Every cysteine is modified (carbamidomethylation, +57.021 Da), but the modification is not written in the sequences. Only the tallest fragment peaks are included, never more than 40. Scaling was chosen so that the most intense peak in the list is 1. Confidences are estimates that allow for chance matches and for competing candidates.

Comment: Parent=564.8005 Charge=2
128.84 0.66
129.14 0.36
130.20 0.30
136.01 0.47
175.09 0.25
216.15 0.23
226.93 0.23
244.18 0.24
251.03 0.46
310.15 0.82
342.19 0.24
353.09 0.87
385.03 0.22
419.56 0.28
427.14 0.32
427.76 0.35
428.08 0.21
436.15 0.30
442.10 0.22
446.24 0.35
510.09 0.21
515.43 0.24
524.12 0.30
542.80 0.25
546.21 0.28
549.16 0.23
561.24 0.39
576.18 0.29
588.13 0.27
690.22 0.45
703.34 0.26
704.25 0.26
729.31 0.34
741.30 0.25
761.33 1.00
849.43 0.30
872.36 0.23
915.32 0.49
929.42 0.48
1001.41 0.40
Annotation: 310.15: y2 | 524.12: y4 | 929.42: y7 | 704.25: b6 | 129.14: y1-H2O | 588.13: b5-NH3 | 136.01: immonium Y
Sequence: KAYIEVDYK (very high)
Explained intensity: 21%; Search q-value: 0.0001; Species: Trichodesmium erythraeum; Residues the ladder does not order: K1-A2, Y3-E5, Y8-K9

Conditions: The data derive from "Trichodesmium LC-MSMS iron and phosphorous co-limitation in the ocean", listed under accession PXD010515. The biological material was derived from Trichodesmium erythraeum IMS101. The sample: strain: IMS101. Proteins were digested with trypsin. Spectra from Orbitrap Fusion. Fragment masses are of low resolution, good to about 0.5 m/z.